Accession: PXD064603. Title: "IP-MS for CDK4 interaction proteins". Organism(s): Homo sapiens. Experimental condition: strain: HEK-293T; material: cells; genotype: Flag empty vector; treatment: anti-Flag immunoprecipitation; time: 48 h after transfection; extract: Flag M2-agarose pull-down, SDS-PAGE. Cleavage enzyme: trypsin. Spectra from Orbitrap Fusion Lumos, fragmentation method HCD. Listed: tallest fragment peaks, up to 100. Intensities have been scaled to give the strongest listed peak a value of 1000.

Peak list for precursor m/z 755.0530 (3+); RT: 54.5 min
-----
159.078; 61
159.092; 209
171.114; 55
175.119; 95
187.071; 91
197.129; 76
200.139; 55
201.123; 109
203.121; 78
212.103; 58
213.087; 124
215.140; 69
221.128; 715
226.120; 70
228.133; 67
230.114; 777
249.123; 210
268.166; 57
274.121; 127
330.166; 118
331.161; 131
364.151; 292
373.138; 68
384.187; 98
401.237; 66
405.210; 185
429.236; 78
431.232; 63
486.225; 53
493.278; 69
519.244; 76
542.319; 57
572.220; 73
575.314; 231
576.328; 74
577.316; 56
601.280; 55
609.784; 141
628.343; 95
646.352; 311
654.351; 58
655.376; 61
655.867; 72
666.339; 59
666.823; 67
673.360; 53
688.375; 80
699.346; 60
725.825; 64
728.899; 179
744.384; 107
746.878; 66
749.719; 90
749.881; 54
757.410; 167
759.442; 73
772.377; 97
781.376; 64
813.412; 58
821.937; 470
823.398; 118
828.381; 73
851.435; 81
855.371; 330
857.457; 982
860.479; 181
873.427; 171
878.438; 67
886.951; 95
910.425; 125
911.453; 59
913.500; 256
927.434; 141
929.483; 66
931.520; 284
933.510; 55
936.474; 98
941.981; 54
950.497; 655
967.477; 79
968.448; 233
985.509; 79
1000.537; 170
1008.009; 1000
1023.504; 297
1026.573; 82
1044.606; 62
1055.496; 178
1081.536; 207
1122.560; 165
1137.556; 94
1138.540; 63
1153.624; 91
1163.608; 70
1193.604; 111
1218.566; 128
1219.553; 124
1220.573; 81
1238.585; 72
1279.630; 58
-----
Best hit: TTSC[+57.0215]QHLVQYLATIAGISGNK selected as M+1 [probable, 85%]
Modifications: carbamidomethylation on C4
Calculated monoisotopic mass: 2261.1474 Da
Explained intensity: 16%
Source protein: Unconventional myosin-XVIIIa (MYO18A, Q92614)
Position in protein: 505-525
Organism: Homo sapiens
Observed mass: 2262.137 Da (M+1 peak)
Order not fixed by the main ion series: T1-V8, G16-I17, S18-K21
Fragment matches: y7 at 646.352, y10 at 931.520, y10-H2O at 913.500, y6 at 575.314, y4 at 405.210, y9 at 860.479, b9 at 1055.496, b10^2 at 609.784, b8 at 927.434, b10 at 1218.566, y7-H2O at 628.343, b9-H2O^2 at 519.244, y8 at 759.442, b17^2 at 929.483, y11 at 1044.606